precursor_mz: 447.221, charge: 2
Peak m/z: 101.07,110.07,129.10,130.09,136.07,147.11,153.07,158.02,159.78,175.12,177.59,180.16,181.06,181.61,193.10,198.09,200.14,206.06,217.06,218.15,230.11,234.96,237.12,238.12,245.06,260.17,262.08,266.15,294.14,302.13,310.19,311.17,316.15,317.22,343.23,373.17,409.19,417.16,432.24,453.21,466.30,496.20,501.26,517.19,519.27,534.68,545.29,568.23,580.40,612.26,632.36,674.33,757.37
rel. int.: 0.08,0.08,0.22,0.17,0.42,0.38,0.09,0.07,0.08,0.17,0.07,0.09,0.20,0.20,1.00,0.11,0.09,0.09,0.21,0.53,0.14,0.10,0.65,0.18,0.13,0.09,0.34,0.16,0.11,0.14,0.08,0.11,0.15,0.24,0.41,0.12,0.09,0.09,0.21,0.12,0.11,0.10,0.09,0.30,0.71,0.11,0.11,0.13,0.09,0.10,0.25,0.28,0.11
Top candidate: M(+15.99)NISDVAK - 99%
PTMs: oxidation on M1
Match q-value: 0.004
Observed mass: 892.427 Da
Peak annotations:
y1-H2O: 129.10
y1-NH3: 130.09
y1: 147.11
b2-CH4SO: 198.09
y2-H2O: 200.14
y2: 218.15
b2-NH3: 245.06
b2: 262.08
SDV internal: 302.13
b3-CH4SO: 311.17
ISD internal: 316.15
y3: 317.22
SDVA internal: 373.17
y4: 432.24
y5-H2O: 501.26
y5: 519.27
y6: 632.36

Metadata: Proteins were digested with trypsin. The fragmentation method was HCD, and the measurements were made on Orbitrap Fusion Lumos.